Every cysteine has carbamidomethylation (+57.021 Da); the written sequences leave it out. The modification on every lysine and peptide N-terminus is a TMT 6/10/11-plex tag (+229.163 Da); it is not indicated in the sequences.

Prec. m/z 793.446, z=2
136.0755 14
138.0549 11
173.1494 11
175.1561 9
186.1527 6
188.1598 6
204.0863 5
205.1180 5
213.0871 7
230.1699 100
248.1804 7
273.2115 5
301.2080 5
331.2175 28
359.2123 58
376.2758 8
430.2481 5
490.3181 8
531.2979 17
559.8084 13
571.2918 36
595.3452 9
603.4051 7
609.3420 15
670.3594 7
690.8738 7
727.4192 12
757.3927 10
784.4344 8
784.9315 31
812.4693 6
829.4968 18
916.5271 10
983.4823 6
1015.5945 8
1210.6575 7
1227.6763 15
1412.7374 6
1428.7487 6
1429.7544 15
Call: EPDVSPELKN, 99%
Modified residues: only the fixed ones
Molecular formula: C64[13C]8H118N14[15N]2O23
Monoisotopic mass: 1584.8765 Da
Share of listed intensity explained: 67%
Labelled peaks:
136.0755 14 ?
138.0549 11 ?
173.1494 11 ?
175.1561 9 ?
186.1527 6 ?
188.1598 6 ?
204.0863 5 ?
205.1180 5 ?
213.0871 7 int PD
230.1699 100 cleaved tag
248.1804 7 ?
273.2115 5 ?
301.2080 5 ?
331.2175 28 a1
359.2123 58 b1
376.2758 8 ?
430.2481 5 ?
490.3181 8 y2
531.2979 17 ?
559.8084 13 ?
571.2918 36 b3
595.3452 9 ?
603.4051 7 y3
609.3420 15 ?
670.3594 7 b4
690.8738 7 ?
727.4192 12 b9^2
757.3927 10 b5
784.4344 8 p-H2O^2
784.9315 31 p-NH3^2
812.4693 6 y5-NH3
829.4968 18 y5
916.5271 10 y6
983.4823 6 b7
1015.5945 8 y7
1210.6575 7 y9-NH3
1227.6763 15 y9
1412.7374 6 ?
1428.7487 6 ?
1429.7544 15 ?

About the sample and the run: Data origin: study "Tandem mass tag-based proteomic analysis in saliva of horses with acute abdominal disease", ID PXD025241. The origin of the sample is Equus caballus. Saliva collected by Salivette; acetone precipitation, DTT reduction, iodoacetamide alkylation, trypsin digestion, TMT 6-plex labelling with pooled internal standard; nano-LC (UltiMate 3000 RSLCnano) with Q Exactive Plus MS/MS. Recorded for this sample: material: saliva; mixed conditions: acute abdominal disease and healthy horses with pooled internal standard. Enzymatic digestion was performed using trypsin. The data come from Q Exactive Plus.